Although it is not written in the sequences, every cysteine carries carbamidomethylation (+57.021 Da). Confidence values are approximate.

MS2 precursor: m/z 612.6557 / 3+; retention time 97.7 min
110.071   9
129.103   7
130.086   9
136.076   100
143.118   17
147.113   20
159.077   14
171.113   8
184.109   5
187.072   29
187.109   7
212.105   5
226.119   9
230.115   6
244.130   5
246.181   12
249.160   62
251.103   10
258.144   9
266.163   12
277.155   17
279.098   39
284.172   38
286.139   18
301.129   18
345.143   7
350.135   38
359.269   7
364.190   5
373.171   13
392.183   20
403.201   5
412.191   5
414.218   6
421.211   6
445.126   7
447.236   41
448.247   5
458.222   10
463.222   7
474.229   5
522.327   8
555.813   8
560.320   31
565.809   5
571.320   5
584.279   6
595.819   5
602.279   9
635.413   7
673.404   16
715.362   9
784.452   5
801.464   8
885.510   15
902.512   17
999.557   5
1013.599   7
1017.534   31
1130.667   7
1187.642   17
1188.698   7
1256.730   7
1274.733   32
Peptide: IYDAVSGIDTQIIYHK (99%)
Monoisotopic mass: 1834.9465 Da; Share of listed intensity explained: 78%; Species: Homo sapiens; Stretches of unproven order: I1-Y2, V5-S6, G7-I8
Peak assignments: 147.113 -> y1+; 284.172 -> y2+; 447.236 -> y3+; 560.320 -> y4+; 673.404 -> y5+; 801.464 -> y6+; 902.512 -> y7+; 1017.534 -> y8+; 1187.642 -> y10+; 277.155 -> b2+; 392.183 -> b3+; 463.222 -> b4+; 129.103 -> y1-H2O+; 130.086 -> y1-NH3+; 266.163 -> y2-H2O+; 249.160 -> a2+; 364.190 -> a3+; 143.118 -> internal AV-CO; 159.077 -> internal DA-CO; 171.113 -> internal AV; 187.072 -> internal DA; 187.109 -> internal VS; 226.119 -> internal VSG-H2O; 230.115 -> internal TQ; 244.130 -> internal VSG; 251.103 -> internal YD-CO; 258.144 -> internal AVS; 279.098 -> internal YD; 286.139 -> internal DAV; 301.129 -> internal YH; 345.143 -> internal DTQ; 350.135 -> internal YDA; 373.171 -> internal DAVS; 414.218 -> internal IYH; 458.222 -> internal IDTQ; 110.071 -> H immonium; 136.076 -> Y immonium
Apparently also in the isolation window: NPQSYLYLVK (2+, m/z 612.84): 212.105 -> b2+; 246.181 -> y2+; 359.269 -> y3+; 522.327 -> y4+; 635.413 -> y5+; 885.510 -> y7+

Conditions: In terms of species, the sample is from Homo sapiens. Tissue solubilised in urea/thiourea/CHAPS buffer, filter-aided reduction, alkylation and trypsin digestion; nanoLC C18 (50 cm) 240 min gradient on Orbitrap Elite, positive ESI, top-10 HCD, label-free. Experimental condition: material: umbilical artery; treatment: native (not decellularized). The sample was digested using trypsin. Fragmentation type: HCD.